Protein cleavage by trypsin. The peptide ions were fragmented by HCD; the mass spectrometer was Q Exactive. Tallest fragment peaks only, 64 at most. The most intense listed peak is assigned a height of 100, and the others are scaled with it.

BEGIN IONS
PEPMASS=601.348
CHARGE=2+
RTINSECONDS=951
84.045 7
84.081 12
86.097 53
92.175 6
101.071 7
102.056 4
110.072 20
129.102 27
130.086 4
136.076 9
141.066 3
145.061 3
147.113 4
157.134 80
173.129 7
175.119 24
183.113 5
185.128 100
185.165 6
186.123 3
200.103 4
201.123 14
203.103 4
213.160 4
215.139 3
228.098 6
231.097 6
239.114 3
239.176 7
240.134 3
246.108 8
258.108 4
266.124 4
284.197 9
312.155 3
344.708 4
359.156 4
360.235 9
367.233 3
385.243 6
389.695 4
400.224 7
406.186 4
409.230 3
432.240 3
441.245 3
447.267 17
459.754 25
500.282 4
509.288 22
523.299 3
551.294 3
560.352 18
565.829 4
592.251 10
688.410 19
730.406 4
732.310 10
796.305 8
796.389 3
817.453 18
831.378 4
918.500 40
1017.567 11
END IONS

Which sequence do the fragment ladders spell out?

The precursor appears at m/z 601.348 with charge 2+; its neutral mass is 1200.681 Da.

For the y series, read from the C-terminus and start from water plus a proton (19.018):
y1 175.119: +156.101 = R
y3 360.235: +185.116 = possibly G + K (order not shown)
y4 447.267: +87.032 = S
y5 560.352: +113.085 = L/I
y6 688.410: +128.058 = Q
y7 817.453: +129.043 = E
y8 918.500: +101.047 = T
y9 1017.567: +99.067 = V
From the final y ion to the full peptide (MH+): 184.12 = possibly A + L/I (order not shown)

The b ladder begins at 1.007 (a proton) and is read from the N-terminus:
b2 185.128: +184.121 = possibly A + L/I (order not shown)
b3 284.197: +99.069 = V
b4 385.243: +101.046 = T

That gives [184.121]VTEQLS[185.116]R; these steps do not settle the rest. I and L are not distinguished.

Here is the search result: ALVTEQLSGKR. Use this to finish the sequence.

Gap 184.121 -> AL (184.121)
Gap 185.116 -> GK (185.116)
Peptide mass: 1200.683 Da (calculated).

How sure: firm, 99%
Fragment ions: 84.05 -> imm E-H2O; 84.08 -> imm K-NH3; 86.10 -> imm L/I; 101.07 -> imm Q; 102.06 -> imm E; 145.06 -> internal-SG; 157.13 -> a2; 173.13 -> internal-VT-CO; 175.12 -> y1; 183.11 -> internal-VT-H2O; 185.13 -> b2; 185.17 -> internal-LV-CO; 186.12 -> internal-GK; 201.12 -> internal-VT; 203.10 -> internal-TE-CO; 213.16 -> internal-LV; 231.10 -> internal-TE; 258.11 -> internal-EQ; 284.20 -> b3; 344.71 -> y6^2; 359.16 -> internal-TEQ; 360.24 -> y3; 367.23 -> b4-H2O; 385.24 -> b4; 400.22 -> y7-H2O^2; 409.23 -> y7^2; 447.27 -> y4; 459.75 -> y8^2; 500.28 -> y9-H2O^2; 509.29 -> y9^2; 560.35 -> y5; 565.83 -> y10^2; 688.41 -> y6; 817.45 -> y7; 918.50 -> y8; 1017.57 -> y9